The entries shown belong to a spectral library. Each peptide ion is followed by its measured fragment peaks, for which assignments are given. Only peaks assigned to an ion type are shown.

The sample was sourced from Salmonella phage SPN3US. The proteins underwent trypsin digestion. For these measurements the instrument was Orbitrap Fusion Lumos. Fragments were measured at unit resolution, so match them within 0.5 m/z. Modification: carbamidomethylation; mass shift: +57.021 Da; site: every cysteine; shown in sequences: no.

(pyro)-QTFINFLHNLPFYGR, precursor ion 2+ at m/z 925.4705
1. MZ=110.19|INT=107 imm. H
2. MZ=120.16|INT=249 imm. F
3. MZ=136.10|INT=49 imm. Y
4. MZ=175.21|INT=99 y1+
5. MZ=232.15|INT=163 y2+
6. MZ=342.20|INT=165 b3-H2O+
7. MZ=360.11|INT=103 b3+
8. MZ=377.11|INT=69 y3-H2O+
9. MZ=395.22|INT=117 y3+
10. MZ=445.21|INT=376 a4+
11. MZ=473.21|INT=400 b4+
12. MZ=502.26|INT=271 y8++
13. MZ=525.23|INT=59 y4-NH3+
14. MZ=542.22|INT=198 y4+
15. MZ=587.26|INT=353 b5+
16. MZ=588.26|INT=48 b5+ isotope
17. MZ=622.26|INT=94 y5-NH3+
18. MZ=632.37|INT=105 y10++
19. MZ=639.29|INT=999 y5+
20. MZ=640.28|INT=71 y5+ isotope
21. MZ=689.39|INT=151 y11++
22. MZ=717.39|INT=46 b6-NH3+
23. MZ=734.33|INT=559 b6+
24. MZ=735.29|INT=89 b6+ isotope
25. MZ=745.89|INT=69 y12++
26. MZ=752.38|INT=354 y6+
27. MZ=753.40|INT=51 y6+ isotope
28. MZ=847.41|INT=64 b7+
29. MZ=866.45|INT=664 y7+
30. MZ=867.46|INT=75 y7+ isotope
31. MZ=916.76|INT=204 parent-H2O++
32. MZ=956.44|INT=49 a8+
33. MZ=984.45|INT=135 b8+
34. MZ=986.41|INT=61 y8-NH3+
35. MZ=1003.43|INT=827 y8+
36. MZ=1004.52|INT=120 y8+ isotope
37. MZ=1098.44|INT=186 b9+
38. MZ=1116.53|INT=320 y9+
39. MZ=1117.54|INT=61 y9+ isotope
40. MZ=1211.51|INT=91 b10+
41. MZ=1263.63|INT=117 y10+
42. MZ=1377.58|INT=84 y11+
Assignment confidence: near certain